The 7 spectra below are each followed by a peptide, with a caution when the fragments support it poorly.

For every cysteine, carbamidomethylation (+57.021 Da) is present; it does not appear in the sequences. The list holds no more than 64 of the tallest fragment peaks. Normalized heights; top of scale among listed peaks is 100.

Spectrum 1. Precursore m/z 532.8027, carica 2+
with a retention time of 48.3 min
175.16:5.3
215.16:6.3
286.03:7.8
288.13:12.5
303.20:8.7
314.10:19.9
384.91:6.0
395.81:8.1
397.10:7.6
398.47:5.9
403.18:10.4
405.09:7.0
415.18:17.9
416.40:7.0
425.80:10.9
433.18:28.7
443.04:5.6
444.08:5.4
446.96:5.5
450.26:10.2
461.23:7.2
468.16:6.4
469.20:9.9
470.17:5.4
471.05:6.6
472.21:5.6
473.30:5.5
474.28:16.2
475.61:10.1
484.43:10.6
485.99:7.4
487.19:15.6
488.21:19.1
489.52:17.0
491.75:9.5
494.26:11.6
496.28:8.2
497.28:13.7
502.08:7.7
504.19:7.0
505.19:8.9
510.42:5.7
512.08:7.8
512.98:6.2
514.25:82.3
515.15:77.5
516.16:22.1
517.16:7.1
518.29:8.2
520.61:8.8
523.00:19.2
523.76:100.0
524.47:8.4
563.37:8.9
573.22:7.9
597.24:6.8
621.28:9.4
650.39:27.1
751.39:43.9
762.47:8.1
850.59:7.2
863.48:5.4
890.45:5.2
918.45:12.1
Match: (fo)-SVVTSIFGVK (very likely, 85%)
Calculated monoisotopic mass: 1063.5914 Da | Protein's organism: Homo sapiens | Order not shown by the fragments: S1-V2, G8-V9
Peak assignments: b2 (215.16); y3 (303.20); b3 (314.10); b4-H2O (397.10); b4 (415.18); y8^2+ (425.80); y4-NH3 (433.18); y4 (450.26); b5 (502.08); precursor-H2O^2+ (523.76); y5 (563.37); b6-H2O (597.24); y6 (650.39); y7 (751.39); b7 (762.47); y8 (850.59); a9 (890.45); b9 (918.45)

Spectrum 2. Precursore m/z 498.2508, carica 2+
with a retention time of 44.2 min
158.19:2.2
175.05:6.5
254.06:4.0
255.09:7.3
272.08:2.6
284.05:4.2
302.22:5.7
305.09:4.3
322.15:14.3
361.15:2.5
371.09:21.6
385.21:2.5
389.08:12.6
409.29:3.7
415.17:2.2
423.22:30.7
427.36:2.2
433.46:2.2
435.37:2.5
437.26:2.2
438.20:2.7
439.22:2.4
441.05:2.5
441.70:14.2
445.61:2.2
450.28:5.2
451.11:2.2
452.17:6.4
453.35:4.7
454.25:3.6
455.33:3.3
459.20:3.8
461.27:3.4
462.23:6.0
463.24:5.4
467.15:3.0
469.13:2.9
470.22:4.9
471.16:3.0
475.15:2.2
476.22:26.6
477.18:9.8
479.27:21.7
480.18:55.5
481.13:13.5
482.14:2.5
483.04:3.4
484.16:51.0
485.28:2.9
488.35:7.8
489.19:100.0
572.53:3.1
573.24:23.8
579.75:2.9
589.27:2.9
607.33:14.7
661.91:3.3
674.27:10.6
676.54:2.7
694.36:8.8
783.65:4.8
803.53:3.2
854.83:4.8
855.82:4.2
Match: (fo)-SWSLATFR (very likely, 90%)
Calculated monoisotopic mass: 994.4872 Da | Protein's organism: Homo sapiens | Order not shown by the fragments: S1-W2, L4-A5
Peak assignments: y1 (175.05); b2-H2O (284.05); b2 (302.22); y2-NH3 (305.09); y2 (322.15); a3 (361.15); b3-H2O (371.09); b3 (389.08); y3 (423.22); y4-H2O (476.22); b4-H2O (484.16); b4-H2O isotope (485.28); precursor-H2O^2+ (489.19); b5 (573.24); y5-H2O (589.27); y5 (607.33); b6 (674.27); y6 (694.36)

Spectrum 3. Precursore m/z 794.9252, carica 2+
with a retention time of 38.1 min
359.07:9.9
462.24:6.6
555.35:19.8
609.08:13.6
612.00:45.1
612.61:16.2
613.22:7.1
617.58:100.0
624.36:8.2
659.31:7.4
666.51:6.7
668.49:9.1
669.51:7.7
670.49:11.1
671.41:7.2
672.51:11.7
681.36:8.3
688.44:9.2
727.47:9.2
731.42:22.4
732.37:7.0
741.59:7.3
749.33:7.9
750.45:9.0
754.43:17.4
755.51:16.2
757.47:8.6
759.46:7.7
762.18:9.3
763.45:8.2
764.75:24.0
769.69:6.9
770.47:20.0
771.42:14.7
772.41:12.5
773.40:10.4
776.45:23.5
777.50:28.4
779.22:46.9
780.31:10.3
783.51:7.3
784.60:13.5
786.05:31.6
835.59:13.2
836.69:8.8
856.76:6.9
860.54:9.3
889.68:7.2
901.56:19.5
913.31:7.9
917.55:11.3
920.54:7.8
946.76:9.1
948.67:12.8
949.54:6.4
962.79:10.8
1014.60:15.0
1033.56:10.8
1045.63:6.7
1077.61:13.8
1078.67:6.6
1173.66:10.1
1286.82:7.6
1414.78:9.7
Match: (fo)-VIDRELYQQLQR (likely, 80%)
Peak assignments: y9^2+ (617.58); b5-NH3 (624.36); y5 (672.51); y11^2+ (731.42); b6 (754.43); precursor-H2O^2+ (786.05); y6 (835.59); y6 isotope (836.69); b7 (917.55); y7 (948.67); y7 isotope (949.54); b8 (1045.63); y8 (1077.61); y8 isotope (1078.67); b9 (1173.66); b10 (1286.82); b11 (1414.78)

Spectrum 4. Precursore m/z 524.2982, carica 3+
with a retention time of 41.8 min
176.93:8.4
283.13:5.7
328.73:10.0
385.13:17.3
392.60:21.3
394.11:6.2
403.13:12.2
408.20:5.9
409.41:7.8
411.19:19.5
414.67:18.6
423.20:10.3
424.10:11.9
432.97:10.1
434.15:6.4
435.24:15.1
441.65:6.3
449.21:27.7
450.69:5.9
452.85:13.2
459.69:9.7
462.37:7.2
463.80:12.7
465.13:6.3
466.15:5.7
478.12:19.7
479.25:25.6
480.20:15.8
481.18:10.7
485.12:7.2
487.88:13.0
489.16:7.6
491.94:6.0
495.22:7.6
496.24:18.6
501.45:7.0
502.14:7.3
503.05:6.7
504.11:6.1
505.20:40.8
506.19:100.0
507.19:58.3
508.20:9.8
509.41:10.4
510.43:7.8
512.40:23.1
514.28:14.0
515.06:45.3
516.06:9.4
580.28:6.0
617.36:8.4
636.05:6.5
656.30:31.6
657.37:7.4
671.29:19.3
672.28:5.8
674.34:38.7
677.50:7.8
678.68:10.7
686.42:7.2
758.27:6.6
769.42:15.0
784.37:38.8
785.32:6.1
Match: (fo)-KQSLGELIGTLNAAK (likely, 70%); or KQS(fo)LGELIGTLNAAK (long shot, 10%); or K(fo)QSLGELIGTLNAAK (long shot, 5%)
The site of the modification is ambiguous.
Protein's organism: Homo sapiens
Peak assignments, taking the likeliest candidate: y4-H2O or y8-H2O^2+ (385.13); b7^2+ (392.60); y8^2+ (394.11); y4 (403.13); b8^2+ (449.21); y9^2+ (450.69); b9^2+ (478.12); b4 (485.12); a5 (514.28); y10^2+ (515.06); y6 (617.36); b6 (671.29); b6 isotope (672.28); y7 (674.34); b13^2+ (677.50); b7 (784.37); b7 isotope (785.32)

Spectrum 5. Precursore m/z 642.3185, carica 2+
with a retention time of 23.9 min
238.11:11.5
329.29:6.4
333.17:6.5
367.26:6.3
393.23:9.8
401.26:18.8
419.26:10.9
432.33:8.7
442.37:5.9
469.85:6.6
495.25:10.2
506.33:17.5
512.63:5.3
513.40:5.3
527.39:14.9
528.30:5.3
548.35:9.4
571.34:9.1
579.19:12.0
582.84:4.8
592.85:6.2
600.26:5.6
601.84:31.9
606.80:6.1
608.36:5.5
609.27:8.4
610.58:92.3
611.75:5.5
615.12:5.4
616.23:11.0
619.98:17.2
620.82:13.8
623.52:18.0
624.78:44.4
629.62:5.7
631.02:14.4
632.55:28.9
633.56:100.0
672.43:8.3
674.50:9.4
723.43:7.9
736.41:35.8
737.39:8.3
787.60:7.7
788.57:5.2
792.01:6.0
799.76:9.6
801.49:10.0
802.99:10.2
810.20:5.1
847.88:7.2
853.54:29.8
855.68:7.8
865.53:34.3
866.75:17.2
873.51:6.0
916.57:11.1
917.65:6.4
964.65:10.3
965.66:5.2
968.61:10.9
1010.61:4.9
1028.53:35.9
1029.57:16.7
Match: (fo)-VKYETELAM(ox)R (very likely, 85%); or VK(fo)YETELAM(ox)R (long shot, 5%)
The site of the modification is ambiguous.
Calculated monoisotopic mass: 1282.6227 Da | Protein's organism: Homo sapiens | Order not shown by the fragments: V1-K2, T5-E6, A8-R10
Peak assignments, taking the likeliest candidate: b2-H2O (238.11); y3 (393.23); b3-H2O (401.26); b3 (419.26); y4 (506.33); b4 (548.35); precursor-H2O^2+ (633.56); y6 (736.41); y6 isotope (737.39); y7 (865.53); b7-H2O (873.51); y8-H2O (1010.61); y8 (1028.53); y8 isotope (1029.57)

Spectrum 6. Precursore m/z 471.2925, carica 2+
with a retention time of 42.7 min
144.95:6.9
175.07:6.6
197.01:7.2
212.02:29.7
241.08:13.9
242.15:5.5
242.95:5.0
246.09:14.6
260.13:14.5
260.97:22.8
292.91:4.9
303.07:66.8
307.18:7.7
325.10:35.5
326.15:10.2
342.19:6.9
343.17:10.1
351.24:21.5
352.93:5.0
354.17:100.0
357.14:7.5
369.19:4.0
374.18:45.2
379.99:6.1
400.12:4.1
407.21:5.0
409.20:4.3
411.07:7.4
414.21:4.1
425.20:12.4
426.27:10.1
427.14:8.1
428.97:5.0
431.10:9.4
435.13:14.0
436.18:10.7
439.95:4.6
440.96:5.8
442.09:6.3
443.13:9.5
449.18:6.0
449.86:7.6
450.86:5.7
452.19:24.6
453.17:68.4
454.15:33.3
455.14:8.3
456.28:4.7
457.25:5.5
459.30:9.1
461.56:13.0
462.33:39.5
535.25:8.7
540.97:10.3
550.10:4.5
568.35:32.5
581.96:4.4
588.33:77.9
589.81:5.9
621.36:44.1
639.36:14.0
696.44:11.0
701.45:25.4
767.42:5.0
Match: (fo)-LVIITAGAR (very likely, 85%)
Calculated monoisotopic mass: 940.5706 Da | Order not shown by the fragments: L1-V2, I4-T5
Peak assignments: y1 (175.07); b2 (241.08); y2 (246.09); y3 (303.07); y7^2+ (351.24); b3 (354.17); y4-NH3 (357.14); y4 (374.18); b4-H2O (449.18); y5-H2O (457.25); precursor-H2O^2+ (462.33); b5 (568.35); y6 (588.33); b6-H2O (621.36); b6 (639.36); b7 (696.44); y7 (701.45); b8 (767.42)

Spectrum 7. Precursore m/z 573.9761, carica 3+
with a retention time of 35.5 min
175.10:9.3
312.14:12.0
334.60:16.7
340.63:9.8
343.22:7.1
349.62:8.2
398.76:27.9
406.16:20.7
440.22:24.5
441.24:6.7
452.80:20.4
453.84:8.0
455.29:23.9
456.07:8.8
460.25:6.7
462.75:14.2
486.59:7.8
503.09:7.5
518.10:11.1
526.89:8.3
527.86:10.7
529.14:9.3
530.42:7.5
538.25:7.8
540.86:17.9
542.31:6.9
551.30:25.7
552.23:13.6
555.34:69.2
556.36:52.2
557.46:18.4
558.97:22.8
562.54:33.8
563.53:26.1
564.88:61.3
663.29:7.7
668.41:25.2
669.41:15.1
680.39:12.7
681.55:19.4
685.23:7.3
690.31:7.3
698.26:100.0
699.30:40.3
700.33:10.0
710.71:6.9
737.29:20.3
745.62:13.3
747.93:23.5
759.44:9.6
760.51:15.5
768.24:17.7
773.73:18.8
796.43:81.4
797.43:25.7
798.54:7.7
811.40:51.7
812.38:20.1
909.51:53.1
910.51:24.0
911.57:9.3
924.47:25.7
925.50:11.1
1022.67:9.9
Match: (fo)-LREQLQLLEEQHR (likely, 80%)
Peak assignments: y1 (175.10); y2 (312.14); b5^2+ (334.60); y5^2+ (349.62); b6^2+ (398.76); y6^2+ (406.16); y3 (440.22); y3 isotope (441.24); b7^2+ (455.29); y7^2+ (462.75); y8^2+ (526.89); b4-NH3 (538.25); y4-H2O (551.30); b4 (555.34); b5 (668.41); y5 (698.26); y5 isotope (699.30); b12^2+ (773.73); b6 (796.43); b6 isotope (797.43); y6 (811.40); y6 isotope (812.38); b7 (909.51); b7 isotope (910.51); y7 (924.47); y7 isotope (925.50); b8 (1022.67)

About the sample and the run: Taxon: Homo sapiens. The sample: material: cells; genotype: Flag-p62 K264Q (acetylation-mimic) expression; treatment: pull-down bait Flag-p62-K264Q; extract: Flag-M2 affinity purification. Enzyme used for proteolysis: trypsin. Measured on LTQ Orbitrap Elite (CID). Fragment m/z values are accurate only to about 0.5.